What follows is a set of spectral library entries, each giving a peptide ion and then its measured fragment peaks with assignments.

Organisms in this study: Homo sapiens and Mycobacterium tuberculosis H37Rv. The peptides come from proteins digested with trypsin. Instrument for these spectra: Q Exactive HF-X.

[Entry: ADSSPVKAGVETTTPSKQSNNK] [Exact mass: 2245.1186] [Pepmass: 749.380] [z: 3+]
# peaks
102.055 ... 5% [immonium E], 129.102 ... 29% [y1-H2O], 130.087 ... 7% [y1-NH3], 141.066 ... 7%, 147.113 ... 13% [y1], 157.097 ... 4% [internal GV], 159.077 ... 6% [a2], 185.092 ... 10% [internal SP], 187.071 ... 23% [b2], 197.129 ... 5% [internal PV],
226.119 ... 5%, 256.093 ... 8% [b3-H2O], 261.155 ... 8% [y2], 274.104 ... 10% [b3], 313.187 ... 4% [internal PSK], 315.131 ... 5%, 316.114 ... 5%, 325.115 ... 5%, 325.224 ... 7% [internal PVK], 343.125 ... 16% [b4-H2O],
361.136 ... 5% [b4], 443.226 ... 5% [y8-NH3^2], 451.738 ... 48% [y8^2], 462.233 ... 9% [y4], 502.262 ... 11% [y9^2], 552.352 ... 7% [internal PVKAGV], 590.291 ... 7% [y5], 603.309 ... 6% [y11^2], 604.298 ... 9%, 613.308 ... 5% [b13-H2O^2],
629.336 ... 10%, 642.319 ... 5% [internal PSKQSN], 663.832 ... 13% [b14-H2O^2], 681.396 ... 7%, 681.691 ... 5%, 687.361 ... 10% [y20^3], 687.693 ... 17% [y20^3+i], 704.826 ... 4%, 718.386 ... 6% [y6], 737.374 ... 10%,
743.381 ... 10% [p-H2O^3], 745.880 ... 5% [y14^2], 756.382 ... 6% [b8], 781.398 ... 8% [y15^2], 782.446 ... 5%, 805.418 ... 9% [y7], 813.412 ... 5% [b9], 845.441 ... 8% [y16^2], 884.464 ... 7% [y8-H2O], 885.443 ... 19% [y8-NH3],
895.480 ... 5%, 902.469 ... 100% [y8], 912.480 ... 14% [b10], 943.503 ... 25% [y18^2], 1003.514 ... 15% [y9], 1030.531 ... 4% [y20^2], 1041.525 ... 12% [b11], 1051.010 ... 5%, 1104.567 ... 9% [y10], 1142.574 ... 5% [b12],
1205.617 ... 7% [y11], 1225.606 ... 4% [b13-H2O], 1326.658 ... 5% [b14-H2O], 1344.666 ... 5% [b14]
//
Confidence: very high